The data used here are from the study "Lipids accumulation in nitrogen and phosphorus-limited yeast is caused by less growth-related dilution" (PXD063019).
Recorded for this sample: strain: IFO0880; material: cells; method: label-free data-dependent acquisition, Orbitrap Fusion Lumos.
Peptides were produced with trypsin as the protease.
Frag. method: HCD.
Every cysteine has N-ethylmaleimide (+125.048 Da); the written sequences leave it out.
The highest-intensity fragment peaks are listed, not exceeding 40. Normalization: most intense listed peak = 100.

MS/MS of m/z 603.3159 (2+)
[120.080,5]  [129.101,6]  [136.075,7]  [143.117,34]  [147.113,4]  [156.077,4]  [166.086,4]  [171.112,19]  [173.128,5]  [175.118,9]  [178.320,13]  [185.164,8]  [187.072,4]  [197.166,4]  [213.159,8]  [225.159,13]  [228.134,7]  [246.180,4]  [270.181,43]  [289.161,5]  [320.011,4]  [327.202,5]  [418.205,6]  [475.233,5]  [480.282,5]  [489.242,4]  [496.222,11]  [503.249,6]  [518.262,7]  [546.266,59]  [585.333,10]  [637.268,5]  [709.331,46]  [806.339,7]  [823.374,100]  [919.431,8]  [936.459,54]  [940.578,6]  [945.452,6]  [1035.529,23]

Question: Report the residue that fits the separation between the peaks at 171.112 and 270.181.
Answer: They sit 99.069 apart, and that matches valine (V) (residue mass 99.068).

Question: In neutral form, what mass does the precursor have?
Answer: It is 1204.617 Da, since (m/z − 1.00728) × 2 gives that value.

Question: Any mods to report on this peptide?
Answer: No modification to report.

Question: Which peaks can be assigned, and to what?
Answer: 175.12 (y_1), 289.16 (y_2), 418.21 (y_3), 489.24 (y_4), 546.27 (y_5), 709.33 (y_6), 823.37 (y_7), 936.46 (y_8), 1035.53 (y_9), 518.26 (y_9(2+)), 171.11 (b_2), 270.18 (b_3), 806.34 (y_7-NH3), 919.43 (y_8-NH3), 480.28 (b_5-NH3), 143.12 (a_2), 185.16 (int(IV-CO)), 213.16 (int(IV)), 228.13 (int(LN)), 327.20 (int(VLN)), 136.08 (imm(Y))

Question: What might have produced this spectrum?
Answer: GIVLNYGAENR
How sure: 0.99

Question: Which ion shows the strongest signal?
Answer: The ion at m/z 823.374 is y_7, corresponding to the last 7 residues (NYGAENR), charge 1+.

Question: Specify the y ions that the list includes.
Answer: y1, y2, y3, y4, y5, y6, y7, y8 and y9.